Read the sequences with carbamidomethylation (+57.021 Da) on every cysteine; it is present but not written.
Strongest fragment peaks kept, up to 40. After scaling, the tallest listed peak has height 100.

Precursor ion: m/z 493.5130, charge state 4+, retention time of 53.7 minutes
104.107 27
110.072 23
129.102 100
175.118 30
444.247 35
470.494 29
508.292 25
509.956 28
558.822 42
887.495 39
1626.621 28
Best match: NPDTQWITKPVHK[+114.0429]HR
Confidence: 0.90
Modified residues: a diglycine remnant of ubiquitin on K13 | Calculated mass: 1970.0235 Da | Error: -0.3 ppm | Explained intensity: 48% | Bond coverage: 4 of 14 | Protein match: Large ribosomal subunit protein eL15 (RPL15, P61313) | Location: 145-159 | Taxon: Homo sapiens | Observed mass: 1970.023 Da | Order not fixed by the main ion series: N1-I7, P10-H14
Labelled peaks: H immonium at 110.072, y1 at 175.118, y6++ at 444.247, y7++ at 508.292, y8++ at 558.822, y6 at 887.495

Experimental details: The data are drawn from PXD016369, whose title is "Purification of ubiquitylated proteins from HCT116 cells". The analysed material came from Homo sapiens. Conditions of this sample: strain: HCT116; material: cells; health: colon carcinoma; treatment: untreated; dose: 0 M; time: 0 min; extract: di-Gly peptide enrichment of TUBE-captured ubiquitylated proteins. Protease for the digest: trypsin. Mass spectrometer used: Q Exactive.